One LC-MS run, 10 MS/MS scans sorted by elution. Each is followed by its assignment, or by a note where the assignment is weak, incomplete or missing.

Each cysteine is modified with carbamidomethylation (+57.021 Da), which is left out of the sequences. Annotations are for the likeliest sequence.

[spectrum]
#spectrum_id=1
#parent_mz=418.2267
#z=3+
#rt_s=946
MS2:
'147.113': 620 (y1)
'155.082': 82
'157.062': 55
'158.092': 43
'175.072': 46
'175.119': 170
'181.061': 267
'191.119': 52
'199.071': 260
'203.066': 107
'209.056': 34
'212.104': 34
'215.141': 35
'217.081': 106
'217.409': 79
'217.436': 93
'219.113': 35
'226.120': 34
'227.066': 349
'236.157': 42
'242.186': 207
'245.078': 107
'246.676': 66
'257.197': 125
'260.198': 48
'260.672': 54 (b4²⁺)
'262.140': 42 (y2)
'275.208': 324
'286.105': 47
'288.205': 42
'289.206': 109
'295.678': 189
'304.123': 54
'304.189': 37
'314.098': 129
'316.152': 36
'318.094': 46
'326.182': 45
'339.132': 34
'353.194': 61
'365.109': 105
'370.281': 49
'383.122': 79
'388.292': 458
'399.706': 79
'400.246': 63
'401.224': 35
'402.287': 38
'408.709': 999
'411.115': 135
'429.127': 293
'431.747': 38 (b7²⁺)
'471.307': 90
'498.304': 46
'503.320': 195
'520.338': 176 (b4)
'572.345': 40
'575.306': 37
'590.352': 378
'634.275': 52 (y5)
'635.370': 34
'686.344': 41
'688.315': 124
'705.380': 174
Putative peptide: IRLHVENEDK (0.90)
Protein match: Coatomer subunit delta (ARCN1, P53619); Location: 313-322

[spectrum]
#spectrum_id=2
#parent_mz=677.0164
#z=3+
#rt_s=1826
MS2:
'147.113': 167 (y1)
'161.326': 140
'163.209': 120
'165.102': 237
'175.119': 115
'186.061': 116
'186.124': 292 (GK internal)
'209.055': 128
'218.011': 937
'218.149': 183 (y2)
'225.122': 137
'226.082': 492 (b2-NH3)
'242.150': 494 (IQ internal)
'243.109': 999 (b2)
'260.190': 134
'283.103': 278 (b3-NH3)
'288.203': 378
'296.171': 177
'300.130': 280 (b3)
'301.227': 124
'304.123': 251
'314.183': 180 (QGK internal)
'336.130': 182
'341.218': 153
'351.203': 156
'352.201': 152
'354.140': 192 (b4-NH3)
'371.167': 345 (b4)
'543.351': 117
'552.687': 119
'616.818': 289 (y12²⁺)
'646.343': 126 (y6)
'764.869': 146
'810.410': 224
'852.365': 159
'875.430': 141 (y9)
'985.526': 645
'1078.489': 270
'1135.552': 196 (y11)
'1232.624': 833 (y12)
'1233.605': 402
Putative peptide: NQGAIQGKPPYAASAEEVAK (0.90)
Protein match: Constitutive coactivator of PPAR-gamma-like protein 1 (FAM120A, A6H7H1); Location: 1006-1025

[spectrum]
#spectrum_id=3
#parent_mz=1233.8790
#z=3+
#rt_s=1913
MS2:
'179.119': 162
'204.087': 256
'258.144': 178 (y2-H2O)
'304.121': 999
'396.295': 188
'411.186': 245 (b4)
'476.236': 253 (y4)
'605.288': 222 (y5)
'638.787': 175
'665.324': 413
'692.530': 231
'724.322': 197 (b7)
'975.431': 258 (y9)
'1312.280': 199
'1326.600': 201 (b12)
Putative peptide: [Gln->pyro-Glu]-QAEVANQETKEDLPAENGETKNEESPASDEAEEK (0.60); alternatively none of these (0.40)

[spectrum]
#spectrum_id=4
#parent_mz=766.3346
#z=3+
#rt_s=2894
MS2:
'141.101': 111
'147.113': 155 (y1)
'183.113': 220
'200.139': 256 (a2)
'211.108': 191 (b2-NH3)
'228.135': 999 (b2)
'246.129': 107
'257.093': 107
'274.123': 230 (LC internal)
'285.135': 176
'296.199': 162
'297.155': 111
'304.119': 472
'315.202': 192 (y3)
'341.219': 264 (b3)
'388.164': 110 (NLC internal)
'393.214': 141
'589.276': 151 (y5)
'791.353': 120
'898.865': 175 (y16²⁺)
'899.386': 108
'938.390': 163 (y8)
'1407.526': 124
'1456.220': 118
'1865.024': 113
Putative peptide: LNLCLYCGNGGHYADNCPAK (0.90)
Protein match: Paternally expressed 10 (PEG10, A0AAA9TQR4); Location: 372-391

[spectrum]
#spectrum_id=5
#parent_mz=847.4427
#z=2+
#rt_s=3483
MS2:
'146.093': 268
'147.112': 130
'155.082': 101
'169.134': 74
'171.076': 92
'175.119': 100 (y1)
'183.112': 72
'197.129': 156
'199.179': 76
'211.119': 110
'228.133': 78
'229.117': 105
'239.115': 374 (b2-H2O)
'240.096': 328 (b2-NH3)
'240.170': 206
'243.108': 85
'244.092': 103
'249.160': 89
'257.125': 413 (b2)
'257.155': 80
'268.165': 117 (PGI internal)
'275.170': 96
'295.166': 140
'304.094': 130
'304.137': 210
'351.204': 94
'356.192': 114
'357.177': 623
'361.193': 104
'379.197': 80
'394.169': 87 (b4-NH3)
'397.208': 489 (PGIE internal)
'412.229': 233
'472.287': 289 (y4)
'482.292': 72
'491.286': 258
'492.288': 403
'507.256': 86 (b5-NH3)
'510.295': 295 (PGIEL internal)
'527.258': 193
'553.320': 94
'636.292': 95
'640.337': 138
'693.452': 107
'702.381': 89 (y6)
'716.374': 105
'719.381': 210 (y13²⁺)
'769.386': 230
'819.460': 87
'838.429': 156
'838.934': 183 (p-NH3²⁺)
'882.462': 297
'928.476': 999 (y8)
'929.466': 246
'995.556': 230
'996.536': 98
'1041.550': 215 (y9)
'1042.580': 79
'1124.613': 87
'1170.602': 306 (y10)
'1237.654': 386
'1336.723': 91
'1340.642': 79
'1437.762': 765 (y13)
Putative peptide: QQPGIELPETEPSLR (0.99)
Protein match: Zinc finger protein 512 (ZNF512, A4FV61); Location: 508-522

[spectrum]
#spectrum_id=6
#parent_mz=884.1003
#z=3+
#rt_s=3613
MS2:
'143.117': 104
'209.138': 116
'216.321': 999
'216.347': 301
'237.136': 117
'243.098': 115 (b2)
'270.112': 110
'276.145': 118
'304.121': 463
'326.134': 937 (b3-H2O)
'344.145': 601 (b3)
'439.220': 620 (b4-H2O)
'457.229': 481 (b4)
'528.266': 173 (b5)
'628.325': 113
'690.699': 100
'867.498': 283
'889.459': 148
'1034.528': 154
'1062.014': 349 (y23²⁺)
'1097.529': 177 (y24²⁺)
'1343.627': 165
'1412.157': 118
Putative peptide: [Acetyl]-AETLAGSSDSGSGTAAVVSGVSEVGTRR (0.60); alternatively none of these (0.40)

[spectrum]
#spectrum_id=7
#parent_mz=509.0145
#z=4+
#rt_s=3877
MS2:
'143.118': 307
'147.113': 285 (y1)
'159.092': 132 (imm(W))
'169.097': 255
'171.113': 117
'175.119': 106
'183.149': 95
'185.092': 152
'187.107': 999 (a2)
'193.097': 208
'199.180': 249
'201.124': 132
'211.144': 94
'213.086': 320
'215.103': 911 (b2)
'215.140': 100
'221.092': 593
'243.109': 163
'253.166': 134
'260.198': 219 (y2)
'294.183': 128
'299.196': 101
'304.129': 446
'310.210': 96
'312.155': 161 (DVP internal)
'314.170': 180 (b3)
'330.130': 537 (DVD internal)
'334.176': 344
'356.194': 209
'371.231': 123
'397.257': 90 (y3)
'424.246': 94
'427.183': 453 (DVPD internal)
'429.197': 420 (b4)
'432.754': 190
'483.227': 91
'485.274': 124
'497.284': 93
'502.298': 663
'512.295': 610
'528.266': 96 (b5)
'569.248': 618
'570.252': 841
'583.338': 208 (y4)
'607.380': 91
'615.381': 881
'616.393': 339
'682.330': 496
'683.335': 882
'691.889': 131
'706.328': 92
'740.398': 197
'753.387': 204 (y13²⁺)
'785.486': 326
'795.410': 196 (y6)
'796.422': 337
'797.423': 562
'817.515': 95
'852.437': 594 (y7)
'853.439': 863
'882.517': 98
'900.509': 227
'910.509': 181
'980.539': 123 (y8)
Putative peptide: VDVDVPDVDVKGPDWHLK (0.99)
Protein match: AHNAK nucleoprotein (AHNAK, A0A3Q1NE82)
Another precursor seems to contribute: LRQNLDGLLNQLK [z=3] - y4 = 502.298; b4 = 512.295; y5 = 615.381; y7 = 785.486; b7 = 797.423; y8 = 900.509; b8 = 910.509

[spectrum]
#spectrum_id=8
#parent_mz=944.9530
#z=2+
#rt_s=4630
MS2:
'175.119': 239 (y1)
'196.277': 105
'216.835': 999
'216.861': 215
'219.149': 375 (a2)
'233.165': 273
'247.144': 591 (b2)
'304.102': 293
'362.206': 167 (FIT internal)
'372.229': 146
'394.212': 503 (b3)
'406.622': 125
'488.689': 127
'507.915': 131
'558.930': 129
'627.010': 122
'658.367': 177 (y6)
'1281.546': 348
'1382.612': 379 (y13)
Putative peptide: FVFITGCDSGFGNQLAR (0.90)

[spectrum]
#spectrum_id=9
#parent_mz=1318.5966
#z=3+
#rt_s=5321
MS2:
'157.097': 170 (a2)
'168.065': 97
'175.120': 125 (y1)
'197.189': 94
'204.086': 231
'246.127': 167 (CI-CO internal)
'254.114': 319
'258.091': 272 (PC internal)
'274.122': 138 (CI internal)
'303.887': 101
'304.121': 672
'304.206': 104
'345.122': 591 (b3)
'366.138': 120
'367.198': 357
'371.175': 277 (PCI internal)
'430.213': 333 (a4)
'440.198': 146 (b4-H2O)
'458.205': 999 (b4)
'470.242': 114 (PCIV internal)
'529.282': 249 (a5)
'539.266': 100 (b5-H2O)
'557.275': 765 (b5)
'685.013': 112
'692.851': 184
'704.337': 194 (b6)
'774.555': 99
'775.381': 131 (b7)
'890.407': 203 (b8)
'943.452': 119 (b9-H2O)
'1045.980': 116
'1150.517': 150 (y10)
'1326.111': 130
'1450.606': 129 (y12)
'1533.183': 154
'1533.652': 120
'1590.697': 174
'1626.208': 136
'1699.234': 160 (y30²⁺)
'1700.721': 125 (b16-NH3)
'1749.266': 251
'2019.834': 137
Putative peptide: SPCIVFADADLDNAVEFAHQGVFYHQGQCCIAASR (0.90)
Protein match: Aldehyde dehydrogenase 1A1 (ALDH1A1, P48644); Location: 274-308

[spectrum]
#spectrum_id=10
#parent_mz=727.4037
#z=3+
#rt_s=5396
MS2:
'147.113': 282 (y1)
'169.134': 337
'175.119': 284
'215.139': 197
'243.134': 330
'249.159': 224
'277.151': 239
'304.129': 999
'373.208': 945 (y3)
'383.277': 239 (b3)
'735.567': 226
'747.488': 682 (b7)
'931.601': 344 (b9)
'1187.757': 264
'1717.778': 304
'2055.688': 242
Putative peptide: RILPPGLLAYLDSSDPVPEK (0.90)
Protein match: DnaJ heat shock protein family (Hsp40) member C13 (DNAJC13, A0AAA9SZH0); Location: 713-732

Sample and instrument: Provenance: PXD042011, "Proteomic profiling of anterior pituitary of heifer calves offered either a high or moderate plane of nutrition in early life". Organism of origin: Bos taurus. The sample: material: anterior pituitary; time: 21 weeks of age. Proteolytic enzyme: trypsin. Peptides were fragmented with HCD and the spectra were recorded on Q Exactive HF.